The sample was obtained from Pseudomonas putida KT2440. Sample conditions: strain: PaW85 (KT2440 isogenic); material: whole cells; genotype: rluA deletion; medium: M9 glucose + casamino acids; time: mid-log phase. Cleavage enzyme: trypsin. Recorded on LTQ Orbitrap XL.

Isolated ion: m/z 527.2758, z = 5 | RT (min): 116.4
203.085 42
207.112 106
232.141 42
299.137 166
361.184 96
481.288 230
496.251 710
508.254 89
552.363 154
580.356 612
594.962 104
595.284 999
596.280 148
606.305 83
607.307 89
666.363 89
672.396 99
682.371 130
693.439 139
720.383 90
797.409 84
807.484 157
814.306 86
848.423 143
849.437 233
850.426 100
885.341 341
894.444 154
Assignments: 496.251 y4; 666.363 y6 +AV; 682.371 y14 2+; 481.288 b5; 580.356 b6 +V; 693.439 b7 +L; 807.484 b8 +N; 232.141 b5-H2O 2+; 552.363 a6
Interpretation: ARPVGVLNMTDDGGGDAKVIAVPHDK, good
Molecular formula: C112H186N34O37S
Monoisotopic mass: 2631.3439 Da
Error: -0.5 ppm
Bonds covered: 7 of 25
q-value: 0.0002
Stretches of unproven order: A1-G5, M9-D12, G13-I20, A21-V22, P23-K26